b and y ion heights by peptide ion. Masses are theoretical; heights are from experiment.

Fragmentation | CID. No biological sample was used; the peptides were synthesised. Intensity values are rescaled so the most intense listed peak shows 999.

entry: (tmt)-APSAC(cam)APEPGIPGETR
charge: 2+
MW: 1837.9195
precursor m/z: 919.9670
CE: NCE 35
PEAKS
{276.167, 70} = y2,{301.207, 140} = b1
{398.260, 20} = b2,{485.292, 40} = b3
{526.772, 10} = y10²⁺,{556.329, 70} = b4
{559.283, 380} = y5,{672.367, 20} = y6
{677.825, 30} = y13²⁺,{716.360, 190} = b5
{729.389, 20} = y7,{769.867, 90} = y15²⁺
{787.397, 280} = b6,{826.442, 999} = y8
{884.450, 20} = b7,{955.484, 30} = y9
{1013.492, 589} = b8,{1052.537, 480} = y10
{1123.574, 130} = y11,{1167.567, 80} = b10
{1280.651, 300} = b11,{1283.605, 110} = y12
{1354.642, 40} = y13,{1441.674, 30} = y14
{1538.727, 509} = y15,{1563.767, 70} = b14
{1664.815, 20} = b15

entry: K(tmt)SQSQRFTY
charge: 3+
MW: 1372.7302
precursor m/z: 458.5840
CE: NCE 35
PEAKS
{182.081, 160} = y1,{283.129, 60} = y2
{330.698, 60} = b4²⁺,{394.727, 30} = b5²⁺
{401.198, 60} = y6²⁺,{430.197, 60} = y3
{445.297, 110} = b2,{465.227, 10} = y7²⁺
{472.777, 70} = b6²⁺,{546.312, 170} = b7²⁺
{573.356, 60} = b3,{586.298, 40} = y4
{596.835, 999} = b8²⁺,{714.357, 50} = y5
{801.389, 110} = y6

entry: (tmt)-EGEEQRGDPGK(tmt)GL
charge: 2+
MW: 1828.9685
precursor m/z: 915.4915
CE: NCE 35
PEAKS
{416.234, 10} = b2,{545.277, 20} = b3
{546.381, 30} = y3,{565.767, 30} = b8²⁺
{578.835, 20} = y9²⁺,{603.403, 10} = y4
{643.357, 10} = y10²⁺,{674.319, 30} = b4
{700.456, 999} = y5,{736.389, 90} = y12²⁺
{802.378, 10} = b5,{821.433, 60} = b11²⁺
{849.944, 30} = b12²⁺,{872.504, 20} = y7
{958.479, 30} = b6,{1130.528, 959} = b8
{1156.664, 20} = y9

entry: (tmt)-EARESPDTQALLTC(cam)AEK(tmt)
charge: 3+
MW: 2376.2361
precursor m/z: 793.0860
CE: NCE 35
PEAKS
{293.679, 10} = b3²⁺,{358.200, 40} = b4²⁺
{359.213, 50} = b1,{368.697, 30} = y4²⁺
{376.276, 230} = y1,{401.716, 20} = b5²⁺
{419.221, 30} = y5²⁺,{430.250, 20} = b2
{475.763, 10} = y6²⁺,{505.318, 260} = y2
{507.756, 999} = b7²⁺,{532.305, 10} = y7²⁺
{558.280, 40} = b8²⁺,{567.823, 10} = y8²⁺
{576.355, 330} = y3,{586.351, 20} = b3
{622.309, 270} = b9²⁺,{657.828, 569} = b10²⁺
{714.370, 849} = b11²⁺,{715.394, 460} = b4
{736.386, 519} = y4,{739.890, 20} = y11²⁺
{770.912, 849} = b12²⁺,{802.426, 30} = b5
{821.436, 200} = b13²⁺,{837.434, 739} = y5
{899.478, 10} = b6,{901.451, 100} = b14²⁺
{936.970, 90} = b15²⁺,{950.518, 370} = y6
{974.504, 20} = y15²⁺,{1001.491, 310} = b16²⁺
{1010.023, 40} = y16²⁺,{1014.505, 60} = b7
{1063.602, 110} = y7,{1115.553, 20} = b8
{1134.639, 70} = y8,{1243.612, 20} = b9
{1262.698, 10} = y9,{1314.649, 70} = b10
{1363.745, 230} = y10,{1427.733, 80} = b11
{1540.817, 50} = b12,{1641.865, 10} = b13
{1662.857, 10} = y13

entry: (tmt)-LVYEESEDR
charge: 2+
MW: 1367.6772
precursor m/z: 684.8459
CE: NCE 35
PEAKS
{290.146, 629} = y2,{343.254, 549} = b1
{419.188, 20} = y3,{442.323, 559} = b2
{506.221, 729} = y4,{605.386, 310} = b3
{635.263, 460} = y5,{734.429, 689} = b4
{764.306, 150} = y6,{863.471, 869} = b5
{927.369, 579} = y7,{950.503, 200} = b6
{1026.438, 689} = y8,{1079.546, 799} = b7
{1194.573, 999} = b8

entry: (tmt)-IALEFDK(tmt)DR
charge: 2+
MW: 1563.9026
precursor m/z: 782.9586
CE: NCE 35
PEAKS
{343.254, 210} = b1,{414.291, 210} = b2
{455.253, 20} = y5²⁺,{519.775, 10} = y6²⁺
{527.375, 160} = b3,{576.317, 20} = y7²⁺
{611.835, 60} = y8²⁺,{638.389, 20} = b7²⁺
{647.404, 979} = y3,{656.418, 350} = b4
{695.903, 729} = b8²⁺,{762.431, 100} = y4
{803.486, 60} = b5,{909.499, 270} = y5
{918.513, 999} = b6,{1038.542, 140} = y6
{1151.626, 150} = y7,{1222.663, 350} = y8
{1275.771, 30} = b7,{1390.798, 769} = b8

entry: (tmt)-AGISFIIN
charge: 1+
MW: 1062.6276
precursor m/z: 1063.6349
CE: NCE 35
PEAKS
{358.229, 20} = b2,{471.313, 100} = b3
{558.345, 90} = b4,{705.413, 320} = b5
{706.413, 10} = y6,{818.497, 809} = b6
{931.581, 999} = b7

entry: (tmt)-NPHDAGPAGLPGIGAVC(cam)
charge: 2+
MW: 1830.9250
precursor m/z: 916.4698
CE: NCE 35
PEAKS
{344.213, 70} = b1,{495.254, 140} = b8²⁺
{519.260, 20} = y5,{523.764, 110} = b9²⁺
{578.325, 70} = b3,{580.307, 220} = b10²⁺
{628.833, 20} = b11²⁺,{657.344, 120} = b12²⁺
{673.334, 719} = y7,{693.352, 140} = b4
{713.886, 300} = b13²⁺,{742.396, 180} = b14²⁺
{764.389, 150} = b5,{777.915, 270} = b15²⁺
{786.418, 80} = y8,{821.410, 80} = b6
{827.449, 529} = b16²⁺,{843.439, 60} = y9
{989.500, 120} = b8,{1011.529, 30} = y11
{1046.522, 90} = b9,{1068.551, 50} = y12
{1139.588, 50} = y13,{1159.606, 999} = b10
{1313.680, 20} = b12,{1426.764, 30} = b13
{1488.726, 30} = y16

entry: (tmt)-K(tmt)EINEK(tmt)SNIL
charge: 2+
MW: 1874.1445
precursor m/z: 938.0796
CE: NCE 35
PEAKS
{587.428, 160} = b1,{644.869, 10} = y9²⁺
{715.453, 300} = b6²⁺,{716.471, 210} = b2
{758.969, 180} = b7²⁺,{803.519, 220} = y5
{815.990, 999} = b8²⁺,{829.555, 90} = b3
{872.532, 809} = b9²⁺,{943.598, 60} = b4
{1046.604, 120} = y7,{1072.640, 210} = b5
{1159.688, 130} = y8,{1288.731, 140} = y9

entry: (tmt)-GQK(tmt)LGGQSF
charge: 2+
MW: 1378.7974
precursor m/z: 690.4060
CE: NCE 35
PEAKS
{253.118, 20} = y2,{287.192, 70} = b1
{415.250, 90} = b2,{443.300, 460} = b4²⁺
{471.810, 230} = b5²⁺,{500.321, 320} = b6²⁺
{564.351, 999} = b7²⁺,{608.304, 789} = y6
{772.508, 140} = b3,{885.592, 90} = b4
{942.614, 60} = b5,{965.562, 140} = y7
{999.635, 80} = b6,{1093.620, 40} = y8
{1127.694, 30} = b7

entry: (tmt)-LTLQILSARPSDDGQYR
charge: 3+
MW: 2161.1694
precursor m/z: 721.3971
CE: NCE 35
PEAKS
{338.182, 10} = y2,{343.254, 60} = b1
{444.302, 40} = b2,{469.204, 20} = y8²⁺
{523.262, 569} = y4,{547.255, 20} = y9²⁺
{557.386, 40} = b3,{613.395, 140} = b9²⁺
{626.289, 20} = y11²⁺,{638.289, 390} = y5
{661.922, 10} = b10²⁺,{682.831, 20} = y12²⁺
{685.445, 160} = b4,{705.438, 50} = b11²⁺
{739.373, 20} = y13²⁺,{753.316, 30} = y6
{762.951, 919} = b12²⁺,{798.529, 120} = b5
{803.403, 10} = y14²⁺,{820.464, 999} = b13²⁺
{840.348, 20} = y7,{848.975, 20} = b14²⁺
{859.945, 30} = y15²⁺,{910.469, 170} = y16²⁺
{911.613, 130} = b6,{913.004, 130} = b15²⁺
{937.401, 190} = y8,{994.536, 150} = b16²⁺
{998.645, 10} = b7,{1069.682, 10} = b8

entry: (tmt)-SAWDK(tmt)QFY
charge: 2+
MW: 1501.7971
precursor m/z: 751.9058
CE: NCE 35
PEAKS
{317.202, 100} = b1,{329.150, 20} = y2
{388.239, 100} = b2,{457.208, 70} = y3
{523.805, 140} = b5²⁺,{558.290, 10} = y6²⁺
{574.319, 250} = b3,{587.835, 380} = b6²⁺
{593.808, 20} = y7²⁺,{661.369, 999} = b7²⁺
{689.346, 959} = b4,{814.466, 839} = y4
{929.493, 120} = y5,{1046.604, 30} = b5
{1115.572, 120} = y6,{1174.662, 30} = b6
{1186.609, 100} = y7

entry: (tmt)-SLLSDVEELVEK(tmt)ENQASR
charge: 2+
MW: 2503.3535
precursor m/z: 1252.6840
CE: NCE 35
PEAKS
{430.286, 209} = b2,{461.247, 60} = y4
{543.370, 253} = b3,{575.290, 209} = y5
{630.402, 164} = b4,{701.896, 75} = y10²⁺
{704.332, 134} = y6,{745.429, 999} = b5
{766.418, 89} = y11²⁺,{830.939, 45} = y12²⁺
{844.498, 462} = b6,{880.473, 805} = y13²⁺
{901.022, 89} = b12²⁺,{937.987, 45} = y14²⁺
{965.543, 119} = b13²⁺,{973.540, 477} = b7
{981.503, 656} = y15²⁺,{1022.564, 60} = b14²⁺
{1038.045, 30} = y16²⁺,{1061.590, 939} = y7
{1086.594, 60} = b15²⁺,{1094.587, 179} = y17²⁺
{1102.583, 835} = b8,{1122.112, 149} = b16²⁺
{1165.628, 298} = b17²⁺,{1190.633, 343} = y8
{1215.667, 492} = b9,{1289.701, 388} = y9
{1314.735, 447} = b10,{1402.785, 432} = y10
{1443.778, 388} = b11,{1531.828, 671} = y11
{1660.870, 358} = y12,{1759.939, 671} = y13
{1801.036, 239} = b12,{1874.966, 89} = y14
{1930.078, 224} = b13,{1961.998, 432} = y15

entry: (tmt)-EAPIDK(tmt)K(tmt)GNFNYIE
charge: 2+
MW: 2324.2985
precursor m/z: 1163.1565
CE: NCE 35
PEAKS
{359.213, 110} = b1,{430.250, 130} = b2
{527.303, 40} = b3,{640.387, 80} = b4
{685.319, 30} = y5,{735.468, 80} = b7²⁺
{755.414, 889} = b5,{763.979, 50} = b8²⁺
{785.953, 539} = y9²⁺,{821.001, 150} = b9²⁺
{843.467, 40} = y10²⁺,{856.384, 10} = y7
{894.535, 140} = b10²⁺,{900.009, 50} = y11²⁺
{948.535, 170} = y12²⁺,{951.556, 430} = b11²⁺
{984.054, 460} = y13²⁺,{1033.088, 639} = b12²⁺
{1089.630, 999} = b13²⁺,{1112.672, 70} = b6
{1213.641, 80} = y8,{1469.929, 50} = b7
{1570.899, 639} = y9,{1640.994, 10} = b9
{1685.926, 60} = y10,{1896.063, 120} = y12
{1967.100, 60} = y13